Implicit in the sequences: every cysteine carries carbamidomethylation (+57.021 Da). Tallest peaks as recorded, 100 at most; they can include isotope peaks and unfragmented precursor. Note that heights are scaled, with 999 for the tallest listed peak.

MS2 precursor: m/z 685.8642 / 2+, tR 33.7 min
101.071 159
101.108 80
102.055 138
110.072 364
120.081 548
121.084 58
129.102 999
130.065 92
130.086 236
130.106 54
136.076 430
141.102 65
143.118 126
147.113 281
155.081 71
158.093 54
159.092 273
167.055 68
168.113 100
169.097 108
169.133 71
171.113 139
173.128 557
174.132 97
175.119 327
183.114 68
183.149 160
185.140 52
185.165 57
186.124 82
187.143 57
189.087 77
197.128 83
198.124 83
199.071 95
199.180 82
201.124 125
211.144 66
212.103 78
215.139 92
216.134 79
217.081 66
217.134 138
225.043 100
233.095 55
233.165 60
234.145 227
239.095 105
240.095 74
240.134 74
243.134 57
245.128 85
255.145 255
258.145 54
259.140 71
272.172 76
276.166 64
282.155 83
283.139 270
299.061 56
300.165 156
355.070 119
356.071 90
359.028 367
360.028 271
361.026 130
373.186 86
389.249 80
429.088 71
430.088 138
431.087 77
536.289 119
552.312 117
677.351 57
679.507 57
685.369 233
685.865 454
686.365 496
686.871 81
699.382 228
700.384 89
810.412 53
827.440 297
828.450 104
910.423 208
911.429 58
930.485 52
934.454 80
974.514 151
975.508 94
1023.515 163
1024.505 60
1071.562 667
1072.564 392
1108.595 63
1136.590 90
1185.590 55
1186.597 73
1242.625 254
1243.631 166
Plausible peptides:
* KGNPFQFYLTR (99%)
Modifications: none
Molecular formula: C65H95N17O16
Theoretical neutral mass: 1369.7143 Da
Error: -0.3 ppm
Intensity explained: 43%
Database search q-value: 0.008
From protein: Tyrosyl-DNA phosphodiesterase 1 (TDP1, Q9NUW8)
Position in protein: 160-170
Neutral mass: 1369.714 Da
Peptide ends: one end was not made by the enzyme
Order not fixed by the main ion series: none
Interpreted peaks: 101.071 [immonium Q], 101.108 [a1], 120.081 [immonium F], 121.084 [immonium F 13C], 136.076 [immonium Y], 158.093 [y1-NH3], 168.113 [b2-H2O], 169.097 [b2-NH3], 175.119 [y1], 186.124 [b2], 259.140 [y2-NH3], 272.172 [a3], 276.166 [y2], 282.155 [b3-H2O], 283.139 [b3-NH3], 300.165 [b3], 373.186 [internal PFQ], 389.249 [y3], 536.289 [y8++], 552.312 [y4], 677.351 [parent-NH3++], 685.865 [parent++], 686.365 [parent++ 13C], 686.871 [parent++ 13C2], 699.382 [y5], 700.384 [y5 13C], 810.412 [y6-NH3], 827.440 [y6], 828.450 [y6 13C], 974.514 [y7], 1071.562 [y8], 1072.564 [y8 13C], 1185.590 [y9], 1186.597 [y9 13C], 1242.625 [y10], 1243.631 [y10 13C]

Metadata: The sample was sourced from Homo sapiens. Proteolytic enzyme: trypsin. These are HCD spectra acquired on Q Exactive.